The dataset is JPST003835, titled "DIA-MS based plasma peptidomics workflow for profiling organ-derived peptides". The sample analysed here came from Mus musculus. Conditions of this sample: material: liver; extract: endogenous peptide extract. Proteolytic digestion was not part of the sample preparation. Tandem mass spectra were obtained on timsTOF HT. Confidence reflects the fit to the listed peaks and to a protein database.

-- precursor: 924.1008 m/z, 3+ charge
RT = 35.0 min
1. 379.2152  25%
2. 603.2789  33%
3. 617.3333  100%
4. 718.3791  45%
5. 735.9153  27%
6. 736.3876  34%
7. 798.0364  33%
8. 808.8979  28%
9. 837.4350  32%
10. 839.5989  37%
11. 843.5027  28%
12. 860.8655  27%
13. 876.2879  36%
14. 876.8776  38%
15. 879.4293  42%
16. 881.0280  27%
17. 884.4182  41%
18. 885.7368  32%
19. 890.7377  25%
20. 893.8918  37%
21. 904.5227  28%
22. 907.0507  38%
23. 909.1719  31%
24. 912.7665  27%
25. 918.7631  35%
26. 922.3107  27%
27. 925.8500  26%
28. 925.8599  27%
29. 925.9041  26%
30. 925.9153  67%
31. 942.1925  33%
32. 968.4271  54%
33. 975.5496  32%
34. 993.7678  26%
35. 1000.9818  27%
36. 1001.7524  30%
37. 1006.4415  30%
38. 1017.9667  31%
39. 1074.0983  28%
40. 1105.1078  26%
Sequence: [Acetyl]-M[Oxidation]EGKVYIGGEDYEKEFTPKDYLT (0.60)
Measured neutral mass: 2769.281 Da
Annotated peaks: 718.3791 y6-H2O; 879.4293 b7; 893.8918 b15++; 736.3876 y6; 603.2789 b5; 837.4350 y7; 1017.9667 b17++